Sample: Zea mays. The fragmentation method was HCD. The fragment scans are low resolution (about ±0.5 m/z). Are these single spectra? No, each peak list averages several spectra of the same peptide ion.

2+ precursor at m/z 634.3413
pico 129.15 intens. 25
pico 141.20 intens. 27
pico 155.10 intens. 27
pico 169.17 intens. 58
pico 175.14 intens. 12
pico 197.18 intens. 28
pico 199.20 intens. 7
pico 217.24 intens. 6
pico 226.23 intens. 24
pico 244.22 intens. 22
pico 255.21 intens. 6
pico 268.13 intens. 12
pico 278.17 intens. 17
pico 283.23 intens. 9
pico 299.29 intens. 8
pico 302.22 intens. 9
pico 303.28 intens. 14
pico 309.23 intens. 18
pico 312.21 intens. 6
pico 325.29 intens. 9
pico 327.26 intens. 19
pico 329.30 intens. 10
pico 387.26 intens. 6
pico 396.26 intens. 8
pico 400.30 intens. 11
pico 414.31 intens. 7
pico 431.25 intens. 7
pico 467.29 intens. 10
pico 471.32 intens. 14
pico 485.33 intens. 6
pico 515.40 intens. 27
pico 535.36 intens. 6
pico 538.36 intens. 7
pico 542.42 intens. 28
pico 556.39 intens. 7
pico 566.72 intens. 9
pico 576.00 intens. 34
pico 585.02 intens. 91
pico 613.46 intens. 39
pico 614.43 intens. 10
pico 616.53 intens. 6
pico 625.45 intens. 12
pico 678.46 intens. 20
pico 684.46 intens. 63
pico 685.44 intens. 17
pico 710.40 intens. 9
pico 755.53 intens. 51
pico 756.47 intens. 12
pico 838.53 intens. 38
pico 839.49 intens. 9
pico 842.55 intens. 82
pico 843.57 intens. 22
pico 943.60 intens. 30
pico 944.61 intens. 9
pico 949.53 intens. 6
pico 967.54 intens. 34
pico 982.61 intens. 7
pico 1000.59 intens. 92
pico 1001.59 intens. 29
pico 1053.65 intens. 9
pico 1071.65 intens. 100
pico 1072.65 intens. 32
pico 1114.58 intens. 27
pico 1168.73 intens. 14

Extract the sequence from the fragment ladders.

Neutral precursor mass: 1266.668 Da, from m/z 634.3413 at charge 2+.

The y series is read from the C-terminus and starts from water plus a proton (19.018):
y1 175.14: +156.12 = R
y3 329.30: +154.16 = a gap (could be G + P, in either order)
y4 400.30: +71.00 = A
y5 471.32: +71.02 = A
y6 542.42: +71.10 = A
y7 613.46: +71.04 = A
y8 684.46: +71.00 = A
y9 755.53: +71.07 = A
y10 842.55: +87.02 = S
y11 943.60: +101.05 = T
y12 1000.59: +56.99 = G
y13 1071.65: +71.06 = A
y14 1168.73: +97.08 = P
Last y ion to MH+: 98.95 = V

b series from the N-terminal end, starting value H+ (1.007):
b2 197.18: +196.17 = a gap (could be P + V, in either order)
b3 268.13: +70.95 = A
b4 325.29: +57.16 = G

Reading, N- to C-terminus: VPAGTSAAAAAA<gap 154.16>R (unresolved stretches are given as masses).

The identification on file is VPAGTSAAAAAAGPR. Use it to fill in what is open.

The gap of 154.16 is GP, calculated 154.074.
The peptide's calculated mass is 1266.668 Da.

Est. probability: 99%
Explained peaks:
* 1071.65 = y13
* 1000.59 = y12
* 585.02 = y14²⁺
* 842.55 = y10
* 684.46 = y8
* 169.17 = a2
* 755.53 = y9
* 613.46 = y7
* 576.00 = y14-H2O²⁺
* 1072.65 = y13 iso1
* 943.60 = y11
* 1001.59 = y12 iso1
* 197.18 = b2
* 542.42 = y6
* 843.57 = y10 iso1
* 685.44 = y8 iso1
* 1168.73 = y14
* 471.32 = y5
* 756.47 = y9 iso1
* 625.45 = prec-H2O²⁺
* 268.13 = b3
* 175.14 = y1
* 400.30 = y4
* 329.30 = y3
* 614.43 = y7 iso1
* 944.61 = y11 iso1
* 325.29 = b4
* 1053.65 = y13-H2O
* 982.61 = y12-H2O
* 556.39 = a7
* 485.33 = a6
* 312.21 = y3-NH3
* 255.21 = y2-NH3